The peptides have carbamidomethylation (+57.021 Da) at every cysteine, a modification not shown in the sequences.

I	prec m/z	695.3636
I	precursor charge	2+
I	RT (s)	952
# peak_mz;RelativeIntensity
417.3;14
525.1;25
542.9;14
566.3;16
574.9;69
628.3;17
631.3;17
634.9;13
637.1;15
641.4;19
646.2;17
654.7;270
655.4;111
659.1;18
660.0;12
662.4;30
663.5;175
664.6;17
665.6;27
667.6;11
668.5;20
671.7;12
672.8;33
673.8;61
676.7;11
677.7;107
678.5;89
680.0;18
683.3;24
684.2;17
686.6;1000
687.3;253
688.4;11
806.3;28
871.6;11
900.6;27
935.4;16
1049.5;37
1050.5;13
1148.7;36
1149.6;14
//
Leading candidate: QIVNENM(ox)KIER [0.99]
PTMs: oxidation on M7
Precursor mass error: +3.2 ppm
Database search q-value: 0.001
Source protein: Threonine--tRNA ligase (thrS, P67584)
Residues: 128-138
Protein's organism: Staphylococcus aureus
Residues the ladder does not order: Q1-I2, N4-E5, N6-R11
Explained peaks:
y6	806.3
y8 +NE	1049.5
y8^2	525.1
y9 +V	1148.7
y9^2	574.9
precursor-H2O^2	686.6
precursor-NH3^2	687.3
y8 M+1	1050.5
y9 M+1	1149.6

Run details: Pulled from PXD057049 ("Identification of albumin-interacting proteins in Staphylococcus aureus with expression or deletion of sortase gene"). Biological source: Staphylococcus aureus. Digestion: trypsin. Which instrument and fragmentation? LTQ Orbitrap Elite and CID. Expect fragment mass errors of up to 0.5 m/z.